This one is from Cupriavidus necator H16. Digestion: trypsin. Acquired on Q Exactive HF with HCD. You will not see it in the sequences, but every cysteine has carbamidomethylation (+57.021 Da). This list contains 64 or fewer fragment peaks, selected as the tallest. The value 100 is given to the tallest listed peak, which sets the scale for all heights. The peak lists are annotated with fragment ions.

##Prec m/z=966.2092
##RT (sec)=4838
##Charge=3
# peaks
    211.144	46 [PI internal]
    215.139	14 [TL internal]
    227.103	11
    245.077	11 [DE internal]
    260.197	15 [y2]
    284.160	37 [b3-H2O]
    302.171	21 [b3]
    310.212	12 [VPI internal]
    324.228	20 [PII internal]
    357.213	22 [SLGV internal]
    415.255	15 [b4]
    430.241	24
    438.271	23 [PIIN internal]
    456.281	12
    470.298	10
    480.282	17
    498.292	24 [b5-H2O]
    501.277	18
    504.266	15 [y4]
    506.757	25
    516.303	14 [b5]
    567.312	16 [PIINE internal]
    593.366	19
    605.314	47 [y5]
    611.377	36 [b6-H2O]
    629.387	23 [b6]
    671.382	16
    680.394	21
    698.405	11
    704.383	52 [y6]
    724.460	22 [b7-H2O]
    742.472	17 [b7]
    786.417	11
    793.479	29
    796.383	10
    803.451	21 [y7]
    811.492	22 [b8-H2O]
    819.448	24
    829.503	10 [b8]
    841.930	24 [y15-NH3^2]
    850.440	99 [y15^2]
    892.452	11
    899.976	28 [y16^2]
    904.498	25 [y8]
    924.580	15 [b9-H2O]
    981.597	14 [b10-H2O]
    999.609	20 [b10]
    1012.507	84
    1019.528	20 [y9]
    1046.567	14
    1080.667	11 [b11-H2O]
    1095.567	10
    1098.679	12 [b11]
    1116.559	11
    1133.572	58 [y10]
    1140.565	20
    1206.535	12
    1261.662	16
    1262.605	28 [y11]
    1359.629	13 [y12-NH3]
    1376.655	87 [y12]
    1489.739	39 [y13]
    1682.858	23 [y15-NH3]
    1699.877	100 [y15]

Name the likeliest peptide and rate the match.
1. STLLTLLSLGVVPIINENDTVVTDEIK, 99%

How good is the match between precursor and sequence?
Using the theoretical m/z of 966.2091, one obtains an error of +0.1 ppm.

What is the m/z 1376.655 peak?
m/z: 1376.655 | Ion: y12 | Description: the last 12 residues (NENDTVVTDEIK), charge 1+